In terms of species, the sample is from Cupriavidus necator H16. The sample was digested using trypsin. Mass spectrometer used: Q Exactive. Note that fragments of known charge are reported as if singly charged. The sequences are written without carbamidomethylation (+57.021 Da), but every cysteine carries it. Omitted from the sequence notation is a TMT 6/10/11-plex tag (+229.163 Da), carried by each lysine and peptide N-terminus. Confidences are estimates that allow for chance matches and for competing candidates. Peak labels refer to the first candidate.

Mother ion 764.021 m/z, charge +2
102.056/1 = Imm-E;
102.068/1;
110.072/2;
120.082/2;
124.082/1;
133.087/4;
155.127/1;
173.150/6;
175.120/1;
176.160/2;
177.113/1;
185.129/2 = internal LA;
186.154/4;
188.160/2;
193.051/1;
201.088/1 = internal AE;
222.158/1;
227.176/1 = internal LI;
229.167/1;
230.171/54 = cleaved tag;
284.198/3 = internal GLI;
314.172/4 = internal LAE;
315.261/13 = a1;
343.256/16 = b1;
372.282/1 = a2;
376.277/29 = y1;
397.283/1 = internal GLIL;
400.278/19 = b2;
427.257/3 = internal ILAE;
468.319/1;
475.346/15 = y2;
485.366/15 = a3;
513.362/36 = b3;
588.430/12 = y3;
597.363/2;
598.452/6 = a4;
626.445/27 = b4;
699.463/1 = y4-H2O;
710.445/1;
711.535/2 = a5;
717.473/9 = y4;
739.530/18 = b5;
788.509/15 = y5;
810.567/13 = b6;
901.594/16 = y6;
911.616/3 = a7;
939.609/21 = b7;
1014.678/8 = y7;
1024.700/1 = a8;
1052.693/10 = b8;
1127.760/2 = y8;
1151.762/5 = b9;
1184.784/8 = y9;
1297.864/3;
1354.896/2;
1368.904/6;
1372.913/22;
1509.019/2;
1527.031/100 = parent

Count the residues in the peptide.
The peptide has 10 residues.

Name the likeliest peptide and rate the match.
LGLILAEIVK (confidence 0.99)

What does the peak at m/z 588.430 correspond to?
For m/z 588.430, the assignment is y3: the last 3 residues (IVK), charge 1+.

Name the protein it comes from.
Trigger factor (tig, Q0KBK5), residues 362 to 371.

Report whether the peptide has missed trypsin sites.
The peptide contains none.

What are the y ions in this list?
y1, y2, y3, y4, y5, y6, y7, y8 and y9.